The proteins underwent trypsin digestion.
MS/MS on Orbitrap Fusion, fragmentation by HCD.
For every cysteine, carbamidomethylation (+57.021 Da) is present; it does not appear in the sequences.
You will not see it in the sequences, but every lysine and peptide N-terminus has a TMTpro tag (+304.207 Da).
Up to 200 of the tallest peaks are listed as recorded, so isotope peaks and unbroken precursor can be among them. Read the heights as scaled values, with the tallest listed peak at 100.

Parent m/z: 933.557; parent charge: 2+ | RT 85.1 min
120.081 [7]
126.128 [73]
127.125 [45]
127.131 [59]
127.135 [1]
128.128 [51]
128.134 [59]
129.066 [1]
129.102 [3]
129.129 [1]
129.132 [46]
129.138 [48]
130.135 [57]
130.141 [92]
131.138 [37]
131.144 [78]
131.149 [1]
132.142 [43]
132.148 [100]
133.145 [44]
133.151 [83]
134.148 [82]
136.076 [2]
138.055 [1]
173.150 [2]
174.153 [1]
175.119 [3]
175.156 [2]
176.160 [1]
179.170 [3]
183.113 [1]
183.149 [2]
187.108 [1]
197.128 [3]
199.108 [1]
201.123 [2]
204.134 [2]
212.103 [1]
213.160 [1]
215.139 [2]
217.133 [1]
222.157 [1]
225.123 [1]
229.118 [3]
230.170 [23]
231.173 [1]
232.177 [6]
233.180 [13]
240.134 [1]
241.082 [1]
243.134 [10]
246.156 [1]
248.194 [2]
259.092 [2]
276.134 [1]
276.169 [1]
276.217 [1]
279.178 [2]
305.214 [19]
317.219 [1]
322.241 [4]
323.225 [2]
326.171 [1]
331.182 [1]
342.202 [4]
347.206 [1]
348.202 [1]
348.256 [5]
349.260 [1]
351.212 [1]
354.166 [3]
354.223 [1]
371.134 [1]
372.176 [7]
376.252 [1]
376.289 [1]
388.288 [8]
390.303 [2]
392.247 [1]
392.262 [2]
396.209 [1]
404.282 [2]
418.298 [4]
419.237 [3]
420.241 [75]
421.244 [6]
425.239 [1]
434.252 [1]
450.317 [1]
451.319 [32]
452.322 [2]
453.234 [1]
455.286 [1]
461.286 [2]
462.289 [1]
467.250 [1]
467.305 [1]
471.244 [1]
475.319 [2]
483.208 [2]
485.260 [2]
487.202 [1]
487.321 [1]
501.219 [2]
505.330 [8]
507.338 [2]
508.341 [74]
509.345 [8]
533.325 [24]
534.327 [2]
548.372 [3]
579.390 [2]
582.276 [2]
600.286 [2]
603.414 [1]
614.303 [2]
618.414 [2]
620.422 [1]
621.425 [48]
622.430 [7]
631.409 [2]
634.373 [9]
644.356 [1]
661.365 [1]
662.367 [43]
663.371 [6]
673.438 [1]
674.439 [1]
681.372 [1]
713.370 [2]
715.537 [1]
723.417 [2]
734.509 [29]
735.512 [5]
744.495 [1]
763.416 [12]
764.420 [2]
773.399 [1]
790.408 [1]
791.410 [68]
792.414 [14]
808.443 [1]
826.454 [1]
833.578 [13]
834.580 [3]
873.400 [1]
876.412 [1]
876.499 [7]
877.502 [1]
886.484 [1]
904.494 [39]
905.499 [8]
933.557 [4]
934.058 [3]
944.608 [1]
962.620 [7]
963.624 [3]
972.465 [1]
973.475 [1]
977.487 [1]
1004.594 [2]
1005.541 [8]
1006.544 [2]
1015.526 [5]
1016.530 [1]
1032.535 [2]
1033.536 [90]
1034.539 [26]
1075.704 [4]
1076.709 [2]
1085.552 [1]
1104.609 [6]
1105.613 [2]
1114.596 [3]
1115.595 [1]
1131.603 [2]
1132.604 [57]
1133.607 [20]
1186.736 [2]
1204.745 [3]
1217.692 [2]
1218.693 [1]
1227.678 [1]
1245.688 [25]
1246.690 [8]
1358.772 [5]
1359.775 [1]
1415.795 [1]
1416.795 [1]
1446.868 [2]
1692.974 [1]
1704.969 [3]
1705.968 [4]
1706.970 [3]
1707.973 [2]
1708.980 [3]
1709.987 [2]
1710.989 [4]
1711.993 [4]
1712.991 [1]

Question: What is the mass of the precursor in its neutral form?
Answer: The neutral mass is 1865.099 Da, from (m/z − 1.00728) × 2.

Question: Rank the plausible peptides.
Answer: DLEELEVILGK
ID confidence: 99%

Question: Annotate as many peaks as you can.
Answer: 126.128 is reporter ion, 127.125 is reporter ion, 127.131 is reporter ion, 127.135 is reporter ion, 128.128 is reporter ion, 128.134 is reporter ion, 129.129 is reporter ion, 129.132 is reporter ion, 129.138 is reporter ion, 130.135 is reporter ion, 130.141 is reporter ion, 131.138 is reporter ion, 131.144 is reporter ion, 131.149 is reporter ion, 132.142 is reporter ion, 132.148 is reporter ion, 133.145 is reporter ion, 133.151 is reporter ion, 134.148 is reporter ion, 201.123 is internal EV-CO, 213.160 is internal VI, 215.139 is internal LE-CO, 225.123 is internal LE-H2O, 229.118 is internal EV, 241.082 is internal EE-H2O, 243.134 is internal LE, 259.092 is internal EE, 305.214 is cleaved tag, 342.202 is internal LEV, 354.166 is internal LEE-H2O, 372.176 is internal LEE, 392.247 is a1, 420.241 is b1, 421.244 is b1 iso1, 451.319 is y1, 452.322 is y1 iso1, 455.286 is internal LEVI, 471.244 is internal ELEV, 485.260 is internal LEEL, 501.219 is internal EELE, 505.330 is a2, 508.341 is y2, 509.345 is y2 iso1, 533.325 is b2, 534.327 is b2 iso1, 603.414 is y3-H2O, 621.425 is y3, 622.430 is y3 iso1, 634.373 is a3, 644.356 is b3-H2O, 662.367 is b3, 663.371 is b3 iso1, 734.509 is y4, 735.512 is y4 iso1, 763.416 is a4, 764.420 is a4 iso1, 773.399 is b4-H2O, 791.410 is b4, 792.414 is b4 iso1, 833.578 is y5, 834.580 is y5 iso1, 876.499 is a5, 877.502 is a5 iso1, 886.484 is b5-H2O, 904.494 is b5, 905.499 is b5 iso1, 933.557 is precursor^2, 934.058 is precursor^2 iso1, 944.608 is y6-H2O, 962.620 is y6, 963.624 is y6 iso1, 1005.541 is a6, 1006.544 is a6 iso1, 1015.526 is b6-H2O, 1016.530 is b6-H2O iso1, 1033.536 is b6, 1034.539 is b6 iso1, 1075.704 is y7, 1076.709 is y7 iso1, 1104.609 is a7, 1105.613 is a7 iso1, 1114.596 is b7-H2O, 1115.595 is b7-H2O iso1, 1132.604 is b7, 1133.607 is b7 iso1, 1186.736 is y8-H2O, 1204.745 is y8, 1217.692 is a8, 1218.693 is a8 iso1, 1227.678 is b8-H2O, 1245.688 is b8, 1246.690 is b8 iso1, 1358.772 is b9, 1359.775 is b9 iso1, 1415.795 is b10, 1416.795 is b10 iso1, 1446.868 is y10

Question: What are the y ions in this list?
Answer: y1, y2, y3, y4, y5, y6, y7, y8 and y10.

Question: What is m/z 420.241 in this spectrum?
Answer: m/z 420.241 is assigned as b1, that is, the first residue (D), charge 1+.